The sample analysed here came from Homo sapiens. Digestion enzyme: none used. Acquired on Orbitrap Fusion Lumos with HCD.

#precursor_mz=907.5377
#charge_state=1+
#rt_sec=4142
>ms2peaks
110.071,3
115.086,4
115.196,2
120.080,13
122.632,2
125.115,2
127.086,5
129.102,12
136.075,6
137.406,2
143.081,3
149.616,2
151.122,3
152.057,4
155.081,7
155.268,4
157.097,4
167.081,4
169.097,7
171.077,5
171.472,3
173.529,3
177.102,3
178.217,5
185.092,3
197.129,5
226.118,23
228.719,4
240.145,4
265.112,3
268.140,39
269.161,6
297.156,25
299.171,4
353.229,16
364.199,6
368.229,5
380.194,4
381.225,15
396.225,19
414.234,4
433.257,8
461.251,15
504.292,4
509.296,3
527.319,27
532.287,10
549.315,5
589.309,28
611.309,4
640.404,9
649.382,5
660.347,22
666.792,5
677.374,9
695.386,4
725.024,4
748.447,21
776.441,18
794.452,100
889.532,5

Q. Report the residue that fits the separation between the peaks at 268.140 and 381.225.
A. A gap of 113.085 fits leucine or isoleucine (L/I), residue mass 113.084.

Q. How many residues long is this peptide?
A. 9 residues.

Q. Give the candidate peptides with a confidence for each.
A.
1. [-17.0265]-QRIPAGAVL: near certain, 99%

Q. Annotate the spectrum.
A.
y6: 527.319
y7: 640.404
b2: 268.140
b3: 381.225
b5: 549.315
b7: 677.374
b8: 776.441
b4-NH3: 461.251
b5-NH3: 532.287
b6-NH3: 589.309
b7-NH3: 660.347
a2: 240.145
a3: 353.229
a7: 649.382
a8: 748.447
precursor-H2O: 889.532
int(PAG): 226.118
int(PAGA): 297.156
int(AGAV): 299.171
int(PAGAV): 396.225

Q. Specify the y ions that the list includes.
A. y6 and y7.

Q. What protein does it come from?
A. Thromboxane-A synthase (TBXAS1, P24557), residues 423 to 431.

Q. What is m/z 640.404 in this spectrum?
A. m/z 640.404 is labelled y7, which refers to the last 7 residues (IPAGAVL), charge 1+.

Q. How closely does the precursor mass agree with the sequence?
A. theoretical_mz=907.5360; error=+1.9 ppm.